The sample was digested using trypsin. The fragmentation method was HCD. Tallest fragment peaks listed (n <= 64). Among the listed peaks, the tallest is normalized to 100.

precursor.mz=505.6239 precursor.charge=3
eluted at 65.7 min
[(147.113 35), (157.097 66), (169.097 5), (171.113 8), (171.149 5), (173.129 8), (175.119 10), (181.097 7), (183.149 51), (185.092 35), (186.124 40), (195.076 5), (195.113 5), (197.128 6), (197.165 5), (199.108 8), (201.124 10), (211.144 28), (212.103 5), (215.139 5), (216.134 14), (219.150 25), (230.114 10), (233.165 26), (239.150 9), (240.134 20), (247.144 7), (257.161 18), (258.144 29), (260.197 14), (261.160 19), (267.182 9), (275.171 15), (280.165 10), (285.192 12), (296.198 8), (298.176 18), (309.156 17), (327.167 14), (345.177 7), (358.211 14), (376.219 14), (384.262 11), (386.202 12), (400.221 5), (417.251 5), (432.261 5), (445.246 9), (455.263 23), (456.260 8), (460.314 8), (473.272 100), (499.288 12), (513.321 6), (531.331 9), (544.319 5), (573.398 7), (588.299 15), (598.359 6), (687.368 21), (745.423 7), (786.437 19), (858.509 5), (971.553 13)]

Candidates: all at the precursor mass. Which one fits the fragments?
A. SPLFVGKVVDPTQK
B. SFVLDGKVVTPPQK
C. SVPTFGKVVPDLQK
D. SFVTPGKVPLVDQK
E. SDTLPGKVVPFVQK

Candidate A, SPLFVGKVVDPTQK. The b and y ion matches total 12 for A, 3 for B, 2 for C, 2 for D and 3 for E.

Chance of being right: 99%
Matched peaks:
| m/z | ion |
|---|---|
| 473.27 | y4 |
| 157.10 | a2 |
| 183.15 | internal PL-CO |
| 186.12 | internal GK |
| 185.09 | b2 |
| 147.11 | y1 |
| 258.14 | y2-NH3 |
| 211.14 | internal PL |
| 233.17 | internal LF-CO |
| 219.15 | internal FV-CO |
| 455.26 | y4-H2O |
| 687.37 | y6 |
| 261.16 | internal LF |
| 786.44 | y7 |
| 298.18 | b3 |
| 257.16 | y2-H2O |
| 309.16 | internal PTQ-H2O |
| 588.30 | y5 |
| 275.17 | y2 |
| 376.22 | y3 |
| 358.21 | y3-H2O |
| 327.17 | internal PTQ |
| 971.55 | y9 |
| 285.19 | internal VGK |
| 384.26 | internal VGKV |
| 230.11 | internal TQ |
| 280.17 | b3-H2O |
| 445.25 | b4 |
| 199.11 | internal PT |
| 171.11 | internal PT-CO |
| 181.10 | internal PT-H2O |
| 247.14 | internal FV |
| 417.25 | a4 |
| 432.26 | internal FVGK |
| 544.32 | b5 |
| 212.10 | internal TQ-H2O |